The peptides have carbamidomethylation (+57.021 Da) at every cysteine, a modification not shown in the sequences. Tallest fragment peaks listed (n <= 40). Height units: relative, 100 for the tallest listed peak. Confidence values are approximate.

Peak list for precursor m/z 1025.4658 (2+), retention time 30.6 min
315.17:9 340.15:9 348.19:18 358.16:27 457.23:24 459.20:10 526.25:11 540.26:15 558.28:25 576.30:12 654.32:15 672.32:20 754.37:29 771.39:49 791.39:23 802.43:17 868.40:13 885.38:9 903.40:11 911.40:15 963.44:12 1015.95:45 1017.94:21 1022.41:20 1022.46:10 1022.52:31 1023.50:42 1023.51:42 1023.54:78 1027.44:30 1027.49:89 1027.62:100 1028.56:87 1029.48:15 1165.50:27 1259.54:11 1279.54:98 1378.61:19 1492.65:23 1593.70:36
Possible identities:
1. EVEVTNVNSDGDQSDINSK | 99%
Precursor mass error: +1.8 ppm
Bond coverage: 11 of 18
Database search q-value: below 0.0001
Observed mass: 2048.917 Da
Marked peaks:
315.17 9 internal VTN
340.15 9 b3-H2O
348.19 18 y3
358.16 27 b3
457.23 24 b4
459.20 10 unassigned
526.25 11 unassigned
540.26 15 unassigned
558.28 25 b5
576.30 12 y5
654.32 15 b6-H2O
672.32 20 b6
754.37 29 unassigned
771.39 49 b7
791.39 23 y7
802.43 17 unassigned
868.40 13 b8-NH3
885.38 9 unassigned
903.40 11 unassigned
911.40 15 y17++
963.44 12 y9
1015.95 45 unassigned
1017.94 21 unassigned
1022.41 20 unassigned
1022.46 10 unassigned
1022.52 31 unassigned
1023.50 42 unassigned
1023.51 42 unassigned
1023.54 78 unassigned
1027.44 30 unassigned
1027.49 89 unassigned
1027.62 100 unassigned
1028.56 87 unassigned
1029.48 15 unassigned
1165.50 27 y11
1259.54 11 b12
1279.54 98 y12
1378.61 19 y13
1492.65 23 y14
1593.70 36 y15

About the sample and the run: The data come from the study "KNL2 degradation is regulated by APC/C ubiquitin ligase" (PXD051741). The sample under study is from Arabidopsis thaliana. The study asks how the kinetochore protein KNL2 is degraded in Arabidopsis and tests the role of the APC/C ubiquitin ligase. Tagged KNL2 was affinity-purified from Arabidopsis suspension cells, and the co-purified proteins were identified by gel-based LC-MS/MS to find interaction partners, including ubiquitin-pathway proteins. The sample: extract: IgG bead affinity purification, in-gel tryptic digest. Protein digestion was performed with trypsin. The instrument was maXis.